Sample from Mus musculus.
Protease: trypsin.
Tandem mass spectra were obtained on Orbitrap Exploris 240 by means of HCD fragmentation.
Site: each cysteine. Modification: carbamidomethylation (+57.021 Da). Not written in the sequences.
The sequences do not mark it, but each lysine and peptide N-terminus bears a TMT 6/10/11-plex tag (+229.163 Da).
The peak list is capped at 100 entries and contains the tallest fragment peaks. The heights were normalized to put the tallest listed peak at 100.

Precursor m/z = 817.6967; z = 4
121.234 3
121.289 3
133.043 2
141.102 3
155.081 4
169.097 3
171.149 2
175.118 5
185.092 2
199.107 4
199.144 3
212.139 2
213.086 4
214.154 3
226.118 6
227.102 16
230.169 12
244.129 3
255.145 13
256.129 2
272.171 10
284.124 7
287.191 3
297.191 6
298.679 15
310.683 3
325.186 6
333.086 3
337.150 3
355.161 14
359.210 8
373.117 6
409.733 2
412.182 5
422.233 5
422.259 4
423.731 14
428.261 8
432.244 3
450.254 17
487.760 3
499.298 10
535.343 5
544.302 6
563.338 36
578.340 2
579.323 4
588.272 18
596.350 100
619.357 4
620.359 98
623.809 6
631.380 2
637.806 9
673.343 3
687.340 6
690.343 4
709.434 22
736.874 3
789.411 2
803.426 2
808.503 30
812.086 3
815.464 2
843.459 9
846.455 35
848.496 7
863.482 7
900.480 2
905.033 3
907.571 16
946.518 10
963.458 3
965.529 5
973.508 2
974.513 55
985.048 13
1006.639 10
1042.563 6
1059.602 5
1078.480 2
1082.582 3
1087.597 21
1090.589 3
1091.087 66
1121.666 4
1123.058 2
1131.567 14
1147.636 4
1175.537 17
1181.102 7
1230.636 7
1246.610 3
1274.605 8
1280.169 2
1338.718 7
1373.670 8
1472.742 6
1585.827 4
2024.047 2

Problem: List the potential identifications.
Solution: GYLGPEQLPDCLKGCDVVVIPAGVPR [99%]

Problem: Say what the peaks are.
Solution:
y6 596.350
b4 620.359
y18++ 1091.087
b7 974.513
b3 563.338
b6 846.455
y8 808.503
y7 709.434
b8 1087.597
b2 450.254
y9 907.571
int PE 227.102
y6++ 298.679
b16++ 1131.567
int PEQ 355.161
y2-NH3 255.145
y16++ 985.048
intact tag 230.169
y10 1006.639
y5 499.298
a7 946.518
y2 272.171
int PDCLK 843.459
y4 428.261
y13 1338.718
b18++ 1230.636
int GPE 284.124
b17++ 1181.102
y14++ 848.496
int PAGV 325.186
int PAG 226.118
y17++ 1042.563
int PDC 373.117
int GPEQ 412.182
b13++ 965.529
a3 535.343
y1 175.118
a8 1059.602
int PE-CO 199.107
int PD 213.086
int GP 155.081
y19++ 1147.636
y11 1121.666
y6-NH3 579.323
int KGCD 690.343
a2 422.259
int PA-CO 141.102
y15++ 905.033
int PEQ-H2O 337.150
int PA 169.097
b2-H2O 432.244
int VV 199.144
y18-NH3++ 1082.582
int GCD 333.086
b1 287.191
int PDCLKG 900.480
b19++ 1280.169
int CLK 631.380
immonium C(cam) 133.043
int PD-CO 185.092
b16-NH3++ 1123.058
int VV-CO 171.149

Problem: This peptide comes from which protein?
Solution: Malate dehydrogenase, mitochondrial (Mdh2, P08249), residues 79 to 104.

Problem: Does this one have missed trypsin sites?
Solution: The number of missed sites is 1: after K13.